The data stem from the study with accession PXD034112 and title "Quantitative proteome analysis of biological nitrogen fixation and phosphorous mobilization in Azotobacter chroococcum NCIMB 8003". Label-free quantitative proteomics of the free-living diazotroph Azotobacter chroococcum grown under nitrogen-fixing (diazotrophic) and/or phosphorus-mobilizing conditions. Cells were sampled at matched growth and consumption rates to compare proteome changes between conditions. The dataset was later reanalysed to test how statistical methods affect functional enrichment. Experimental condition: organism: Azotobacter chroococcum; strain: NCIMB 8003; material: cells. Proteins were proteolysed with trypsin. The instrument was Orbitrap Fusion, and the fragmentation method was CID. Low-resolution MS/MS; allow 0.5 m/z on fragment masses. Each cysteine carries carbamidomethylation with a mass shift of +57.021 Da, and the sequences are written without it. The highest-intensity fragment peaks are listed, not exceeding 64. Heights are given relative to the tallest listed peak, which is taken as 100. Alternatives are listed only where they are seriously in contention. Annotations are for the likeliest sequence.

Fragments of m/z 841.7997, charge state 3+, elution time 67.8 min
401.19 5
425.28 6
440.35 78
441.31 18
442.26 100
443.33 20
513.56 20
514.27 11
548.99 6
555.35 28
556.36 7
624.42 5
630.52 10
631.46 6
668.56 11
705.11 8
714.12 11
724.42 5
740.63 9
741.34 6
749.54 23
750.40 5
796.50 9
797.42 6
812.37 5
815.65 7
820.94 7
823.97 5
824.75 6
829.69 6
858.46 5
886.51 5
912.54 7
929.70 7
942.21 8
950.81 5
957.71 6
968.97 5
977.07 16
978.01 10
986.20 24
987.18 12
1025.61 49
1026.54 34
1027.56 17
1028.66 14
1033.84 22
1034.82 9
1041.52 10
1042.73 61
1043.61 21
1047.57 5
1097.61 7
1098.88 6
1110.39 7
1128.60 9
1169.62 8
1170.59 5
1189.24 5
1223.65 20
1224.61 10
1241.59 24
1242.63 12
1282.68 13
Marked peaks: no assignments
Peptide candidates: unassigned
Precursor neutral mass: 2522.377 Da